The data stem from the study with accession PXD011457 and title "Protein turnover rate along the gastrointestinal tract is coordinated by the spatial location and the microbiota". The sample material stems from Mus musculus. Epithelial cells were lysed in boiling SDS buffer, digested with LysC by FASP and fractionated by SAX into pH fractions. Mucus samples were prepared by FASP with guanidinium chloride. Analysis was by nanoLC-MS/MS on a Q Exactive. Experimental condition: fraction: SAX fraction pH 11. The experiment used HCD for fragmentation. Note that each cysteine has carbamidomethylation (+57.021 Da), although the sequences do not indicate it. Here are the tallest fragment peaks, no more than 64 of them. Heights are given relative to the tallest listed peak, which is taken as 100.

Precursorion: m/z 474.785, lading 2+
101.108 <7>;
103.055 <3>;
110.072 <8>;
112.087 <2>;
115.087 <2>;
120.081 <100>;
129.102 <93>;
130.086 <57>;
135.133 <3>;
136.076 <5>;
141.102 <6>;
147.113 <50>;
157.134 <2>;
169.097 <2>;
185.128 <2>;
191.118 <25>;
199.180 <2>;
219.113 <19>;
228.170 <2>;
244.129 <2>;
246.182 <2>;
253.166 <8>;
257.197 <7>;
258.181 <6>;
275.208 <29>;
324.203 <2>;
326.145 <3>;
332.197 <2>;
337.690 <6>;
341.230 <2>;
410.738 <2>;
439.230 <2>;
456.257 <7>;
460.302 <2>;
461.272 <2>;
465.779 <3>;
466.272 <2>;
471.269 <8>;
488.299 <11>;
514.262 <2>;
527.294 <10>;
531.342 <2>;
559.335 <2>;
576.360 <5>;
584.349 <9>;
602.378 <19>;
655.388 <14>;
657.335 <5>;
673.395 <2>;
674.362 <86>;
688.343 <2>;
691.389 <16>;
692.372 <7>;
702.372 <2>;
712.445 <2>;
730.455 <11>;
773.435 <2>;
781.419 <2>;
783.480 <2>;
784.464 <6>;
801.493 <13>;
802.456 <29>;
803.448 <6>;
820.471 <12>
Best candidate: FAIRADKK
Match confidence: 0.99
Not ruled out: none
PTMs: none
Elemental formula: C43H73N13O11
Calculated monoisotopic mass: 947.5553 Da
Explained intensity: 78%
Source protein: NADH-cytochrome b5 reductase 3 (Cyb5r3, Q9DCN2)
Observed mass: 947.555 Da
Order taken from the database: none
Annotation:
mz,ion
147.113,y1
275.208,y2
461.272,y4
730.455,y6
801.493,y7
219.113,b2
332.197,b3
488.299,b4
559.335,b5
674.362,b6
802.456,b7
129.102,y1-H2O
130.086,y1-NH3
257.197,y2-H2O
258.181,y2-NH3
712.445,y6-H2O
783.480,y7-H2O
784.464,y7-NH3
471.269,b4-NH3
657.335,b6-NH3
191.118,a2
460.302,a4
531.342,a5
465.779,parent-H2O^2
466.272,parent-NH3^2
157.134,int(AI-CO)
185.128,int(AI)
244.129,int(DK)
341.230,int(AIR)
456.257,int(IRAD)
101.108,imm K
112.087,imm R-NH3
120.081,imm F